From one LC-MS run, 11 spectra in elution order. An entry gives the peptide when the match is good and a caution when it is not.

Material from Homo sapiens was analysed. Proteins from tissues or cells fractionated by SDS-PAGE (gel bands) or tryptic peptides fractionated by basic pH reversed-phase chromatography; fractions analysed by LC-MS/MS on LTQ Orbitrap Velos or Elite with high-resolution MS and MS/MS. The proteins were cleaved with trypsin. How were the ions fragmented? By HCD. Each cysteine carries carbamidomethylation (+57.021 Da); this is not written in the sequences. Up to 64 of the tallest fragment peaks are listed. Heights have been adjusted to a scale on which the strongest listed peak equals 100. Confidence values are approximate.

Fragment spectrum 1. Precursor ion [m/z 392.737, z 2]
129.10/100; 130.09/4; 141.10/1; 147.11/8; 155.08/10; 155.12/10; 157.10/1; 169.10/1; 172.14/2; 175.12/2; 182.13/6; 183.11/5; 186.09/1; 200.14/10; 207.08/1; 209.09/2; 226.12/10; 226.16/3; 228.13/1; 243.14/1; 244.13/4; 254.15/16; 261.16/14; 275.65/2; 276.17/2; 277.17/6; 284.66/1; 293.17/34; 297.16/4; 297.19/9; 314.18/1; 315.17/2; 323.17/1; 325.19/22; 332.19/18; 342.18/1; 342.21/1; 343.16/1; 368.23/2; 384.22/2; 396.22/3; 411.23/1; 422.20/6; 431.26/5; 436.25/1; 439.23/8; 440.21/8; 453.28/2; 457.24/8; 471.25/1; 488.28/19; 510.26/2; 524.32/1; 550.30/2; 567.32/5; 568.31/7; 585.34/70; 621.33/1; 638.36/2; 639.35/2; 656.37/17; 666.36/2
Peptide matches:
  KAPGVANK (confidence 99%)
Peak annotations:
129.10/100 [y1-H2O]; 130.09/4 [y1-NH3]; 141.10/1 [?]; 147.11/8 [y1]; 155.08/10 [int PG]; 155.12/10 [?]; 157.10/1 [int GV]; 169.10/1 [b4-NH3 2+]; 172.14/2 [a2]; 175.12/2 [?]; 182.13/6 [b2-H2O]; 183.11/5 [b2-NH3]; 186.09/1 [int AN]; 200.14/10 [b2]; 207.08/1 [?]; 209.09/2 [?]; 226.12/10 [int APG]; 226.16/3 [?]; 228.13/1 [int GVA]; 243.14/1 [y2-H2O]; 244.13/4 [y2-NH3]; 254.15/16 [b6-NH3 2+]; 261.16/14 [y2]; 275.65/2 [?]; 276.17/2 [?]; 277.17/6 [?]; 284.66/1 [y6-NH3 2+]; 293.17/34 [y6 2+]; 297.16/4 [?]; 297.19/9 [b3]; 314.18/1 [y3-H2O]; 315.17/2 [y3-NH3]; 323.17/1 [?]; 325.19/22 [int APGV]; 332.19/18 [y3]; 342.18/1 [int GVAN]; 342.21/1 [?]; 343.16/1 [?]; 368.23/2 [?]; 384.22/2 [p-NH3 2+]; 396.22/3 [?]; 411.23/1 [?]; 422.20/6 [?]; 431.26/5 [y4]; 436.25/1 [b5-NH3]; 439.23/8 [int PGVAN]; 440.21/8 [?]; 453.28/2 [b5]; 457.24/8 [?]; 471.25/1 [y5-NH3]; 488.28/19 [y5]; 510.26/2 [?]; 524.32/1 [b6]; 550.30/2 [?]; 567.32/5 [?]; 568.31/7 [y6-NH3]; 585.34/70 [y6]; 621.33/1 [b7-NH3]; 638.36/2 [b7]; 639.35/2 [y7-NH3]; 656.37/17 [y7]; 666.36/2 [?]

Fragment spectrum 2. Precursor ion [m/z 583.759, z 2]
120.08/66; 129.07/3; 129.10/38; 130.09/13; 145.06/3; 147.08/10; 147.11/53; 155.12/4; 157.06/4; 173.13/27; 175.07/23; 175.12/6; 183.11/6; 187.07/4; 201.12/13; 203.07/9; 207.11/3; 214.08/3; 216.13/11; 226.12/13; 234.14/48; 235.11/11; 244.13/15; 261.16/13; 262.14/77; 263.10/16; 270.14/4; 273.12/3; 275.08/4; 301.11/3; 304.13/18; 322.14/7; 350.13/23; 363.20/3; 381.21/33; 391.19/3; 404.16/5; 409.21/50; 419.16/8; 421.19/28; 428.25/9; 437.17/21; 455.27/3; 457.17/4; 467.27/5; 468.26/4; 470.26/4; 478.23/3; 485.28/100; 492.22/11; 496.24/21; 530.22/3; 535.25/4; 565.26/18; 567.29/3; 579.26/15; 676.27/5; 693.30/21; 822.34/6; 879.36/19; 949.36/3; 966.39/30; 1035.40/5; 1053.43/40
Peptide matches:
  ISSGENSACNK (confidence 99%)
Peak annotations:
120.08/66 [?]; 129.07/3 [?]; 129.10/38 [y1-H2O]; 130.09/13 [y1-NH3]; 145.06/3 [?]; 147.08/10 [?]; 147.11/53 [y1]; 155.12/4 [?]; 157.06/4 [?]; 173.13/27 [a2]; 175.07/23 [?]; 175.12/6 [?]; 183.11/6 [b2-H2O]; 187.07/4 [?]; 201.12/13 [b2]; 203.07/9 [?]; 207.11/3 [?]; 214.08/3 [?]; 216.13/11 [?]; 226.12/13 [?]; 234.14/48 [?]; 235.11/11 [?]; 244.13/15 [y2-NH3]; 261.16/13 [y2]; 262.14/77 [?]; 263.10/16 [?]; 270.14/4 [b3-H2O]; 273.12/3 [int NSA]; 275.08/4 [?]; 301.11/3 [int GEN]; 304.13/18 [?]; 322.14/7 [?]; 350.13/23 [?]; 363.20/3 [?]; 381.21/33 [?]; 391.19/3 [?]; 404.16/5 [y3-NH3]; 409.21/50 [?]; 419.16/8 [?]; 421.19/28 [y3]; 428.25/9 [?]; 437.17/21 [?]; 455.27/3 [?]; 457.17/4 [?]; 467.27/5 [?]; 468.26/4 [?]; 470.26/4 [?]; 478.23/3 [?]; 485.28/100 [?]; 492.22/11 [y4]; 496.24/21 [?]; 530.22/3 [?]; 535.25/4 [?]; 565.26/18 [?]; 567.29/3 [?]; 579.26/15 [y5]; 676.27/5 [y6-NH3]; 693.30/21 [y6]; 822.34/6 [y7]; 879.36/19 [y8]; 949.36/3 [y9-NH3]; 966.39/30 [y9]; 1035.40/5 [?]; 1053.43/40 [y10]

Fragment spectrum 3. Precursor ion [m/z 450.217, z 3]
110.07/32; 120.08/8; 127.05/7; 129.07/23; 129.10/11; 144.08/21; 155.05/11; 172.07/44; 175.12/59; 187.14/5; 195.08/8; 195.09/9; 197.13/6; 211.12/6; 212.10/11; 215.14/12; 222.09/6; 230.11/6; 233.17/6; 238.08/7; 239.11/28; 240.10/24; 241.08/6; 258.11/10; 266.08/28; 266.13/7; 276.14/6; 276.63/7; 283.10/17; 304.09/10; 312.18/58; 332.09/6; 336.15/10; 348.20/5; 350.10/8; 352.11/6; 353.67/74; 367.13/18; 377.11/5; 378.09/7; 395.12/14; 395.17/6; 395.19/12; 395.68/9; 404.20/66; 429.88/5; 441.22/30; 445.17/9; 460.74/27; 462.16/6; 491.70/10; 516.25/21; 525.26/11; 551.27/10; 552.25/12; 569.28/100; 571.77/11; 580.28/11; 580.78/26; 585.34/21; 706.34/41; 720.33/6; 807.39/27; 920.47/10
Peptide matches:
  [Carbamyl]-QQELTHQEHR (confidence 99%)
Peak annotations:
110.07/32 [imm. H]; 120.08/8 [?]; 127.05/7 [?]; 129.07/23 [?]; 129.10/11 [?]; 144.08/21 [a1]; 155.05/11 [?]; 172.07/44 [b1]; 175.12/59 [y1]; 187.14/5 [int LT-CO]; 195.08/8 [?]; 195.09/9 [?]; 197.13/6 [int LT-H2O]; 211.12/6 [int TH-CO]; 212.10/11 [?]; 215.14/12 [int LT]; 222.09/6 [?]; 230.11/6 [int QE-CO]; 233.17/6 [?]; 238.08/7 [?]; 239.11/28 [int TH]; 240.10/24 [int QE-H2O]; 241.08/6 [?]; 258.11/10 [int QE]; 266.08/28 [?]; 266.13/7 [int HQ]; 276.14/6 [y4-H2O 2+]; 276.63/7 [y4-NH3 2+]; 283.10/17 [b2-NH3]; 304.09/10 [?]; 312.18/58 [y2]; 332.09/6 [?]; 336.15/10 [?]; 348.20/5 [?]; 350.10/8 [?]; 352.11/6 [?]; 353.67/74 [y5 2+]; 367.13/18 [?]; 377.11/5 [?]; 378.09/7 [?]; 395.12/14 [?]; 395.17/6 [int HQE]; 395.19/12 [y6-H2O 2+]; 395.68/9 [y6-NH3 2+]; 404.20/66 [y6 2+]; 429.88/5 [?]; 441.22/30 [y3]; 445.17/9 [?]; 460.74/27 [y7 2+]; 462.16/6 [?]; 491.70/10 [?]; 516.25/21 [y8-H2O 2+]; 525.26/11 [y8 2+]; 551.27/10 [y4-H2O]; 552.25/12 [y4-NH3]; 569.28/100 [y4]; 571.77/11 [?]; 580.28/11 [y9-H2O 2+]; 580.78/26 [y9-NH3 2+]; 585.34/21 [?]; 706.34/41 [y5]; 720.33/6 [?]; 807.39/27 [y6]; 920.47/10 [y7]

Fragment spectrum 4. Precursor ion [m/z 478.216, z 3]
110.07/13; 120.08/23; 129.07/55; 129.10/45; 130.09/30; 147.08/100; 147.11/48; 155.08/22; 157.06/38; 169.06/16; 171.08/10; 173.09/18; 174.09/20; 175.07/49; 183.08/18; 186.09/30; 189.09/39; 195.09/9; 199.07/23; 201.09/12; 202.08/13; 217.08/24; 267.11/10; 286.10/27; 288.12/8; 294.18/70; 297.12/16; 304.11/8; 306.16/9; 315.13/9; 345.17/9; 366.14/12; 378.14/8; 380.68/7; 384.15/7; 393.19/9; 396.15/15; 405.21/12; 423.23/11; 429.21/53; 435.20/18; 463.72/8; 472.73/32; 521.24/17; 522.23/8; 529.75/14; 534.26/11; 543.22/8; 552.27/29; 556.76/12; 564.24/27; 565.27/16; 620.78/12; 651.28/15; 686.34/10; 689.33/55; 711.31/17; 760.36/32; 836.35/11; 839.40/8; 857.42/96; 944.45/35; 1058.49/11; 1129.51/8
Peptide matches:
  SSEANSPAHEEFK (confidence 99%)
Peak annotations:
110.07/13 [imm. H]; 120.08/23 [imm. F]; 129.07/55 [?]; 129.10/45 [y1-H2O]; 130.09/30 [y1-NH3]; 147.08/100 [a2]; 147.11/48 [y1]; 155.08/22 [?]; 157.06/38 [b2-H2O]; 169.06/16 [?]; 171.08/10 [?]; 173.09/18 [int EA-CO]; 174.09/20 [int NS-CO]; 175.07/49 [b2]; 183.08/18 [int EA-H2O]; 186.09/30 [int AN]; 189.09/39 [int SE-CO]; 195.09/9 [?]; 199.07/23 [int SE-H2O]; 201.09/12 [int EA]; 202.08/13 [int NS]; 217.08/24 [int SE]; 267.11/10 [int HE]; 286.10/27 [b3-H2O]; 288.12/8 [int SEA]; 294.18/70 [y2]; 297.12/16 [int EAN-H2O]; 304.11/8 [b3]; 306.16/9 [int PAH]; 315.13/9 [int EAN]; 345.17/9 [y5 2+]; 366.14/12 [?]; 378.14/8 [int HEE-H2O]; 380.68/7 [y6 2+]; 384.15/7 [?]; 393.19/9 [int SPAH]; 396.15/15 [int HEE]; 405.21/12 [y3-H2O]; 423.23/11 [y3]; 429.21/53 [y7 2+]; 435.20/18 [int PAHE]; 463.72/8 [y8-H2O 2+]; 472.73/32 [y8 2+]; 521.24/17 [y9-NH3 2+]; 522.23/8 [?]; 529.75/14 [y9 2+]; 534.26/11 [y4-H2O]; 543.22/8 [int HEEF]; 552.27/29 [y4]; 556.76/12 [y10-NH3 2+]; 564.24/27 [int PAHEE]; 565.27/16 [y10 2+]; 620.78/12 [y11-H2O 2+]; 651.28/15 [?]; 686.34/10 [?]; 689.33/55 [y5]; 711.31/17 [int PAHEEF]; 760.36/32 [y6]; 836.35/11 [?]; 839.40/8 [y7-H2O]; 857.42/96 [y7]; 944.45/35 [y8]; 1058.49/11 [y9]; 1129.51/8 [?]

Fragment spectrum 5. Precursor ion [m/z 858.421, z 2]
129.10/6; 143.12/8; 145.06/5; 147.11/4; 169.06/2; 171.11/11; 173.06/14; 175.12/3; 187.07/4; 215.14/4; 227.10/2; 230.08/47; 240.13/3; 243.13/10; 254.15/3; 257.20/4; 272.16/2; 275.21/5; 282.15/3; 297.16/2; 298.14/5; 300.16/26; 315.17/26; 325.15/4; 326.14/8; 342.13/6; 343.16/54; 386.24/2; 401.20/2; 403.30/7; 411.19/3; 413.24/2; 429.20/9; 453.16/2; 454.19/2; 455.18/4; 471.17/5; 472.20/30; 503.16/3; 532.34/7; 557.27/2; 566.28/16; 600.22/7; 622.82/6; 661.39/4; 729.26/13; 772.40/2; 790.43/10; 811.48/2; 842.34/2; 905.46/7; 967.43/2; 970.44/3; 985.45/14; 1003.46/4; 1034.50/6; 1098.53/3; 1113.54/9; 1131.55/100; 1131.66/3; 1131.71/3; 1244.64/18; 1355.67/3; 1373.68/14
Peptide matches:
  [Carbamyl]-EGLELPEDEEEKKK (confidence 99%)
Peak annotations:
129.10/6 [y1-H2O]; 143.12/8 [int GL-CO]; 145.06/5 [a1]; 147.11/4 [y1]; 169.06/2 [?]; 171.11/11 [int GL]; 173.06/14 [b1]; 175.12/3 [?]; 187.07/4 [?]; 215.14/4 [int LE-CO]; 227.10/2 [int PE]; 230.08/47 [b2]; 240.13/3 [?]; 243.13/10 [int LE]; 254.15/3 [?]; 257.20/4 [y2-H2O]; 272.16/2 [?]; 275.21/5 [y2]; 282.15/3 [int GLE-H2O]; 297.16/2 [?]; 298.14/5 [?]; 300.16/26 [int GLE]; 315.17/26 [a3]; 325.15/4 [b3-H2O]; 326.14/8 [?]; 342.13/6 [int PED]; 343.16/54 [b3]; 386.24/2 [int EKK]; 401.20/2 [?]; 403.30/7 [y3]; 411.19/3 [?]; 413.24/2 [int GLEL]; 429.20/9 [?]; 453.16/2 [?]; 454.19/2 [b4-H2O]; 455.18/4 [?]; 471.17/5 [int PEDE]; 472.20/30 [b4]; 503.16/3 [int EDEE]; 532.34/7 [y4]; 557.27/2 [y9-H2O 2+]; 566.28/16 [y9 2+]; 600.22/7 [int PEDEE]; 622.82/6 [y10 2+]; 661.39/4 [y5]; 729.26/13 [int PEDEEE]; 772.40/2 [y13 2+]; 790.43/10 [y6]; 811.48/2 [?]; 842.34/2 [?]; 905.46/7 [y7]; 967.43/2 [?]; 970.44/3 [?]; 985.45/14 [?]; 1003.46/4 [?]; 1034.50/6 [y8]; 1098.53/3 [?]; 1113.54/9 [y9-H2O]; 1131.55/100 [y9]; 1131.66/3 [?]; 1131.71/3 [?]; 1244.64/18 [y10]; 1355.67/3 [y11-H2O]; 1373.68/14 [y11]

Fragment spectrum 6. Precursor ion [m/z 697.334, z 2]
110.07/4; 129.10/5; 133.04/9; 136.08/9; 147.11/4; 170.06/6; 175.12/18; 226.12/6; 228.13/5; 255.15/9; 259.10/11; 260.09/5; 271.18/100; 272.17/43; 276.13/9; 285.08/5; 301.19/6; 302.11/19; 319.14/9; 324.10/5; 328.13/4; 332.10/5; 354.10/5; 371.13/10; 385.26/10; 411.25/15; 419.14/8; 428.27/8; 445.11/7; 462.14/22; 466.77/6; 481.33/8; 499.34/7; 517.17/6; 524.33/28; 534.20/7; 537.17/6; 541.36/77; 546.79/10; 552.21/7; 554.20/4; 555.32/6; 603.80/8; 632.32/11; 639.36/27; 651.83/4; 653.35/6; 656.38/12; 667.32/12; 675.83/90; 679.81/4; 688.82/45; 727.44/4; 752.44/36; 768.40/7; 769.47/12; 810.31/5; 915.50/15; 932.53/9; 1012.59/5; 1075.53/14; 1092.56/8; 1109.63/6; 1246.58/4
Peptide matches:
  [Carbamyl]-SGNCYLDIRPR (confidence 99%)
Peak annotations:
110.07/4 [?]; 129.10/5 [?]; 133.04/9 [imm. C(cam)]; 136.08/9 [imm. Y]; 147.11/4 [?]; 170.06/6 [b2-H2O]; 175.12/18 [y1]; 226.12/6 [?]; 228.13/5 [?]; 255.15/9 [y2-NH3]; 259.10/11 [?]; 260.09/5 [?]; 271.18/100 [?]; 272.17/43 [y2]; 276.13/9 [?]; 285.08/5 [b3-NH3]; 301.19/6 [?]; 302.11/19 [b3]; 319.14/9 [?]; 324.10/5 [int CY]; 328.13/4 [?]; 332.10/5 [int GNC]; 354.10/5 [?]; 371.13/10 [?]; 385.26/10 [?]; 411.25/15 [y3-NH3]; 419.14/8 [?]; 428.27/8 [y3]; 445.11/7 [b4-NH3]; 462.14/22 [b4]; 466.77/6 [y7 2+]; 481.33/8 [?]; 499.34/7 [?]; 517.17/6 [?]; 524.33/28 [y4-NH3]; 534.20/7 [?]; 537.17/6 [?]; 541.36/77 [y4]; 546.79/10 [y8 2+]; 552.21/7 [int CYLD]; 554.20/4 [?]; 555.32/6 [?]; 603.80/8 [y9 2+]; 632.32/11 [y10 2+]; 639.36/27 [y5-NH3]; 651.83/4 [?]; 653.35/6 [?]; 656.38/12 [y5]; 667.32/12 [?]; 675.83/90 [?]; 679.81/4 [?]; 688.82/45 [p-NH3 2+]; 727.44/4 [?]; 752.44/36 [y6-NH3]; 768.40/7 [?]; 769.47/12 [y6]; 810.31/5 [?]; 915.50/15 [y7-NH3]; 932.53/9 [y7]; 1012.59/5 [?]; 1075.53/14 [y8-NH3]; 1092.56/8 [y8]; 1109.63/6 [?]; 1246.58/4 [?]

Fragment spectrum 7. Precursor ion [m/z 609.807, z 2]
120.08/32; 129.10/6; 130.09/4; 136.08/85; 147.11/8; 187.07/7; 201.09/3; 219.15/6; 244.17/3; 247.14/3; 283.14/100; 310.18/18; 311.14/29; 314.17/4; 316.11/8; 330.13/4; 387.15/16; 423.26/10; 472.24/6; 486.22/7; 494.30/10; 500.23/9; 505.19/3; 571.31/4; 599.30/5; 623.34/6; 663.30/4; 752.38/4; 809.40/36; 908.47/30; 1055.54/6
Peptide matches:
  YFVGEEALYK (confidence 85%)
  YFVGQ[Deamidated]EALYK (confidence 5%)
More than one peptide fits the precursor and some of the fragments.
Peak annotations, assuming the first:
120.08/32 [imm. F]; 129.10/6 [y1-H2O]; 130.09/4 [y1-NH3]; 136.08/85 [imm. Y]; 147.11/8 [y1]; 187.07/7 [int GE]; 201.09/3 [int EA]; 219.15/6 [int FV-CO]; 244.17/3 [?]; 247.14/3 [int FV]; 283.14/100 [a2]; 310.18/18 [y2]; 311.14/29 [b2]; 314.17/4 [int EAL]; 316.11/8 [int GEE]; 330.13/4 [int EEA]; 387.15/16 [int GEEA]; 423.26/10 [y3]; 472.24/6 [?]; 486.22/7 [?]; 494.30/10 [y4]; 500.23/9 [?]; 505.19/3 [?]; 571.31/4 [?]; 599.30/5 [?]; 623.34/6 [y5]; 663.30/4 [?]; 752.38/4 [y6]; 809.40/36 [y7]; 908.47/30 [y8]; 1055.54/6 [y9]

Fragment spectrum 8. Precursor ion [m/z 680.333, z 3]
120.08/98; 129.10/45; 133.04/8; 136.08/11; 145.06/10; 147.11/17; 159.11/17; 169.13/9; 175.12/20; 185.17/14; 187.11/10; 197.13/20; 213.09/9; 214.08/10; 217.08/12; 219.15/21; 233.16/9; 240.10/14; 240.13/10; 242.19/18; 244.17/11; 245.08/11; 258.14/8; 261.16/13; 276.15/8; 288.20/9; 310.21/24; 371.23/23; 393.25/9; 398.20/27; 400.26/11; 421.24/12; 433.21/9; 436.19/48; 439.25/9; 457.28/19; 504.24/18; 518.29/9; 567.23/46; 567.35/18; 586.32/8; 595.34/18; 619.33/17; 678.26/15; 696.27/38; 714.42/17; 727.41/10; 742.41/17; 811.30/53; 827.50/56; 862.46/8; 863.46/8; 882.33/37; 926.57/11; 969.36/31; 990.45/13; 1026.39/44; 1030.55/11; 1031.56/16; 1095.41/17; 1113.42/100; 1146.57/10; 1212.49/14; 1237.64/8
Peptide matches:
  LKEPVLFVSGSADEMCEK (confidence 98%)
Peak annotations:
120.08/98 [imm. F]; 129.10/45 [y1-H2O]; 133.04/8 [imm. C(cam)]; 136.08/11 [?]; 145.06/10 [int SG]; 147.11/17 [y1]; 159.11/17 [int VS-CO]; 169.13/9 [int PV-CO]; 175.12/20 [?]; 185.17/14 [?]; 187.11/10 [int VS]; 197.13/20 [int PV]; 213.09/9 [?]; 214.08/10 [?]; 217.08/12 [int DE-CO]; 219.15/21 [?]; 233.16/9 [int LF-CO]; 240.10/14 [?]; 240.13/10 [?]; 242.19/18 [b2]; 244.17/11 [?]; 245.08/11 [int DE]; 258.14/8 [y2-H2O]; 261.16/13 [int LF]; 276.15/8 [y2]; 288.20/9 [?]; 310.21/24 [int PVL]; 371.23/23 [b3]; 393.25/9 [?]; 398.20/27 [?]; 400.26/11 [?]; 421.24/12 [?]; 433.21/9 [?]; 436.19/48 [y3]; 439.25/9 [int EPVL]; 457.28/19 [int PVLF]; 504.24/18 [?]; 518.29/9 [?]; 567.23/46 [y4]; 567.35/18 [b5]; 586.32/8 [?]; 595.34/18 [?]; 619.33/17 [?]; 678.26/15 [y5-H2O]; 696.27/38 [y5]; 714.42/17 [?]; 727.41/10 [?]; 742.41/17 [?]; 811.30/53 [y6]; 827.50/56 [b7]; 862.46/8 [?]; 863.46/8 [?]; 882.33/37 [y7]; 926.57/11 [b8]; 969.36/31 [y8]; 990.45/13 [?]; 1026.39/44 [y9]; 1030.55/11 [?]; 1031.56/16 [?]; 1095.41/17 [y10-H2O]; 1113.42/100 [y10]; 1146.57/10 [?]; 1212.49/14 [y11]; 1237.64/8 [?]

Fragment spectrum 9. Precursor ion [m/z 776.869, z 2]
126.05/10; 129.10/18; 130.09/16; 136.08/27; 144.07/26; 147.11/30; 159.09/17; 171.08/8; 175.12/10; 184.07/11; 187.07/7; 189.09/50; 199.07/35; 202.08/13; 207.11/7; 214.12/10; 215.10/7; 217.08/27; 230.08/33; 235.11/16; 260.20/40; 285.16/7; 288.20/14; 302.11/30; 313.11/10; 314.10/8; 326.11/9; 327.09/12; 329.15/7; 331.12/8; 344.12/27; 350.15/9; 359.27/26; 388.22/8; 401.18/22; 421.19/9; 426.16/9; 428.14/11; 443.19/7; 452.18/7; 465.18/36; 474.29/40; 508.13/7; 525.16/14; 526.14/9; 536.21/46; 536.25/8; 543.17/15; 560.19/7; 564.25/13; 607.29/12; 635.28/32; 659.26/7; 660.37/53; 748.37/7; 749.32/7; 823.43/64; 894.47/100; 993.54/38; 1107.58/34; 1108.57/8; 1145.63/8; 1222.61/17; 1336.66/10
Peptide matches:
  DTNNN[Deamidated]VAYWDVLK (confidence 65%)
  DTNN[Deamidated]NVAYWDVLK (confidence 35%)
Positional isomers that this scan does not fully resolve.
Peak annotations, assuming the first:
126.05/10 [?]; 129.10/18 [y1-H2O]; 130.09/16 [y1-NH3]; 136.08/27 [imm. Y]; 144.07/26 [?]; 147.11/30 [y1]; 159.09/17 [imm. W]; 171.08/8 [?]; 175.12/10 [?]; 184.07/11 [?]; 187.07/7 [?]; 189.09/50 [a2]; 199.07/35 [b2-H2O]; 202.08/13 [int NN[Deamidated]-CO]; 207.11/7 [int AY-CO]; 214.12/10 [?]; 215.10/7 [int N[Deamidated]V]; 217.08/27 [b2]; 230.08/33 [int NN[Deamidated]]; 235.11/16 [int AY]; 260.20/40 [y2]; 285.16/7 [?]; 288.20/14 [?]; 302.11/30 [int WD]; 313.11/10 [b3-H2O]; 314.10/8 [b3-NH3]; 326.11/9 [?]; 327.09/12 [?]; 329.15/7 [int NN[Deamidated]V]; 331.12/8 [b3]; 344.12/27 [int NNN[Deamidated]]; 350.15/9 [int YW]; 359.27/26 [y3]; 388.22/8 [?]; 401.18/22 [int WDV]; 421.19/9 [int AYW]; 426.16/9 [?]; 428.14/11 [b4-NH3]; 443.19/7 [int NNN[Deamidated]V]; 452.18/7 [?]; 465.18/36 [int YWD]; 474.29/40 [y4]; 508.13/7 [?]; 525.16/14 [?]; 526.14/9 [?]; 536.21/46 [int AYWD]; 536.25/8 [?]; 543.17/15 [b5-NH3]; 560.19/7 [b5]; 564.25/13 [int YWDV]; 607.29/12 [?]; 635.28/32 [?]; 659.26/7 [b6]; 660.37/53 [y5]; 748.37/7 [?]; 749.32/7 [?]; 823.43/64 [y6]; 894.47/100 [y7]; 993.54/38 [y8]; 1107.58/34 [?]; 1108.57/8 [y9]; 1145.63/8 [?]; 1222.61/17 [y10]; 1336.66/10 [y11]

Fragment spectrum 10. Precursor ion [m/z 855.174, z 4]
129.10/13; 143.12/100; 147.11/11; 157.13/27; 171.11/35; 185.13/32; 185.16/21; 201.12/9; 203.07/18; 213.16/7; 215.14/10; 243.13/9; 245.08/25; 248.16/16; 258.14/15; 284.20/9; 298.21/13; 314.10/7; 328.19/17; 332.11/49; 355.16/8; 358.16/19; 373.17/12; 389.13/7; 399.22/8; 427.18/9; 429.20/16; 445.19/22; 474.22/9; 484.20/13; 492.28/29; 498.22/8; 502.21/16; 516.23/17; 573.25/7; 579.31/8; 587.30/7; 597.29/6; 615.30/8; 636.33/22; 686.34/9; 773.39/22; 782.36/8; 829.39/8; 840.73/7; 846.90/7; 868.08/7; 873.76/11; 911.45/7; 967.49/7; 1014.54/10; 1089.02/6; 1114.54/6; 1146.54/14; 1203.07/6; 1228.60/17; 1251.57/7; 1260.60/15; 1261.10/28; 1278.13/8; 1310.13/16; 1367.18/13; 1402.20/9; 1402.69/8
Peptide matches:
  GLSDELALVDLDEDKLKGETM[Oxidation]DLQHGSPFTK (confidence 99%)
Peak annotations:
129.10/13 [y1-H2O]; 143.12/100 [a2]; 147.11/11 [y1]; 157.13/27 [int LA-CO]; 171.11/35 [b2]; 185.13/32 [int LA]; 185.16/21 [int LV-CO]; 201.12/9 [int LS]; 203.07/18 [int SD]; 213.16/7 [int LV]; 215.14/10 [int EL-CO]; 243.13/9 [int EL]; 245.08/25 [int DE]; 248.16/16 [y2]; 258.14/15 [b3]; 284.20/9 [int ALV]; 298.21/13 [int LAL]; 314.10/7 [int SDE-H2O]; 328.19/17 [int LVD]; 332.11/49 [int SDE]; 355.16/8 [b4-H2O]; 358.16/19 [int DEL]; 373.17/12 [b4]; 389.13/7 [?]; 399.22/8 [int ALVD]; 427.18/9 [?]; 429.20/16 [int DELA]; 445.19/22 [int LSDE]; 474.22/9 [a5]; 484.20/13 [b5-H2O]; 492.28/29 [y4]; 498.22/8 [?]; 502.21/16 [b5]; 516.23/17 [?]; 573.25/7 [?]; 579.31/8 [y5]; 587.30/7 [a6]; 597.29/6 [b6-H2O]; 615.30/8 [b6]; 636.33/22 [y6]; 686.34/9 [b7]; 773.39/22 [y7]; 782.36/8 [y14 2+]; 829.39/8 [?]; 840.73/7 [y22 3+]; 846.90/7 [?]; 868.08/7 [?]; 873.76/11 [y23 3+]; 911.45/7 [y24 3+]; 967.49/7 [?]; 1014.54/10 [y9]; 1089.02/6 [?]; 1114.54/6 [?]; 1146.54/14 [y20 2+]; 1203.07/6 [?]; 1228.60/17 [y22-CH4SO 2+]; 1251.57/7 [?]; 1260.60/15 [y22 2+]; 1261.10/28 [y22 2+ isotope]; 1278.13/8 [y23-CH4SO 2+]; 1310.13/16 [y23 2+]; 1367.18/13 [?]; 1402.20/9 [y25 2+]; 1402.69/8 [?]

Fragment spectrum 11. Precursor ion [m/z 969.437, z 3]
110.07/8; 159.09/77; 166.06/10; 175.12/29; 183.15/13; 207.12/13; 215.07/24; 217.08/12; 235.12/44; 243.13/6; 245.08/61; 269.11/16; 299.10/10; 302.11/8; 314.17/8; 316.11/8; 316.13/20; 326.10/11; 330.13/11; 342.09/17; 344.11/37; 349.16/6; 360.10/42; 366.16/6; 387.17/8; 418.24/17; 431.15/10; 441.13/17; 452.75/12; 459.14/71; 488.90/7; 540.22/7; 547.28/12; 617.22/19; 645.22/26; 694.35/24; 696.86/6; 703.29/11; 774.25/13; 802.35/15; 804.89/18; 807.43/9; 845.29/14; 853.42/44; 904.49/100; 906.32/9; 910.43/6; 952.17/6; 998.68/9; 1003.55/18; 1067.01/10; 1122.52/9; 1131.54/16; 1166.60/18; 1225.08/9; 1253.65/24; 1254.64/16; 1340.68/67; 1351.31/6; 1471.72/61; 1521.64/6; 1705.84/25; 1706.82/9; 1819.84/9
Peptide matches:
  [Acetyl]-GDEDWEAEINPHMSSYVPIFEKDR (confidence 99%)
Peak annotations:
110.07/8 [imm. H]; 159.09/77 [imm. W]; 166.06/10 [?]; 175.12/29 [y1]; 183.15/13 [?]; 207.12/13 [int PH-CO]; 215.07/24 [b2]; 217.08/12 [int DE-CO]; 235.12/44 [int PH]; 243.13/6 [int EI]; 245.08/61 [int DE]; 269.11/16 [int HM]; 299.10/10 [?]; 302.11/8 [int DW]; 314.17/8 [int AEI]; 316.11/8 [a3]; 316.13/20 [int WE]; 326.10/11 [b3-H2O]; 330.13/11 [int EAE]; 342.09/17 [int DED-H2O]; 344.11/37 [b3]; 349.16/6 [int NPH]; 360.10/42 [int DED]; 366.16/6 [int PHM]; 387.17/8 [int WEA]; 418.24/17 [y3]; 431.15/10 [int EDW]; 441.13/17 [b4-H2O]; 452.75/12 [y7 2+]; 459.14/71 [b4]; 488.90/7 [?]; 540.22/7 [int PHMSS]; 547.28/12 [y4]; 617.22/19 [a5]; 645.22/26 [b5]; 694.35/24 [y5]; 696.86/6 [?]; 703.29/11 [int PHMSSY]; 774.25/13 [b6]; 802.35/15 [?]; 804.89/18 [y13 2+]; 807.43/9 [y6]; 845.29/14 [b7]; 853.42/44 [y14 2+]; 904.49/100 [y7]; 906.32/9 [?]; 910.43/6 [y15 2+]; 952.17/6 [?]; 998.68/9 [?]; 1003.55/18 [y8]; 1067.01/10 [y18 2+]; 1122.52/9 [?]; 1131.54/16 [y19 2+]; 1166.60/18 [y9]; 1225.08/9 [?]; 1253.65/24 [y10]; 1254.64/16 [?]; 1340.68/67 [y11]; 1351.31/6 [?]; 1471.72/61 [y12]; 1521.64/6 [?]; 1705.84/25 [y14]; 1706.82/9 [?]; 1819.84/9 [?]